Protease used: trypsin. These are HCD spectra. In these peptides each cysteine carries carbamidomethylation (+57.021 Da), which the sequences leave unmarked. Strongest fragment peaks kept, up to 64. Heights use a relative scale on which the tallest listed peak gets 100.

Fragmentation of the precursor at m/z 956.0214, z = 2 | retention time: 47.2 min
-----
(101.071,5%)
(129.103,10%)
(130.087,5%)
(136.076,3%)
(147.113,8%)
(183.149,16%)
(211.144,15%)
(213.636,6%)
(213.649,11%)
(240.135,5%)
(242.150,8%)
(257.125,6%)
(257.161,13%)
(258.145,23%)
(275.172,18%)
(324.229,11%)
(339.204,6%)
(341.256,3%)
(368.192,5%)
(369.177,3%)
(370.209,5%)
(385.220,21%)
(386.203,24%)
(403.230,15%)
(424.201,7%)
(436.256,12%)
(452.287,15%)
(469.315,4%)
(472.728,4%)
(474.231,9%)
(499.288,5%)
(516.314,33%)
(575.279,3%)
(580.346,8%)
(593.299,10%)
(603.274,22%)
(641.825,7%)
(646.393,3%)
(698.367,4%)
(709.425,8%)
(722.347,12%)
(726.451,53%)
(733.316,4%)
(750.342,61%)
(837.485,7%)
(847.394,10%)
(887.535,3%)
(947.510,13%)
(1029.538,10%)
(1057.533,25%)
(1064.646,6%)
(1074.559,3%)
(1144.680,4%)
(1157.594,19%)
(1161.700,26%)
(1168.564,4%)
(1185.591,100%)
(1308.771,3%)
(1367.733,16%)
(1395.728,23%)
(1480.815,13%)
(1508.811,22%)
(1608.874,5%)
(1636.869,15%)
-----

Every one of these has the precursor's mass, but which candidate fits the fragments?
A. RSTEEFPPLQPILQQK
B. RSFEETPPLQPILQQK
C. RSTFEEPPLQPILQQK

A
Matching the b and y ions to the spectrum gives 21 for A, 18 for B and 18 for C.

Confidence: 0.99
Peak annotations: 101.071 is Q immonium; 129.103 is y1-H2O; 130.087 is y1-NH3; 147.113 is y1; 183.149 is internal-PL-CO; 211.144 is internal-PL; 242.150 is internal-LQ; 257.125 is internal-QQ; 257.161 is y2-H2O; 258.145 is y2-NH3; 275.172 is y2; 324.229 is internal-PIL; 339.204 is internal-PLQ; 370.209 is internal-LQQ; 385.220 is y3-H2O; 386.203 is y3-NH3; 403.230 is y3; 436.256 is internal-PPLQ; 452.287 is internal-LQPI; 472.728 is b8^2; 474.231 is b4; 499.288 is y4-NH3; 516.314 is y4; 575.279 is a5; 580.346 is internal-PILQQ; 593.299 is b10^2; 603.274 is b5; 641.825 is b11^2; 646.393 is internal-PPLQPI; 698.367 is b12^2; 709.425 is y6-NH3; 722.347 is a6; 726.451 is y6; 733.316 is b6-NH3; 750.342 is b6; 837.485 is y7-NH3; 847.394 is b7; 947.510 is precursor-NH3^2; 1029.538 is a9; 1057.533 is b9; 1064.646 is y9; 1144.680 is y10-NH3; 1157.594 is a10; 1161.700 is y10; 1168.564 is b10-NH3; 1185.591 is b10; 1308.771 is y11; 1367.733 is a12; 1395.728 is b12; 1480.815 is a13; 1508.811 is b13; 1608.874 is a14; 1636.869 is b14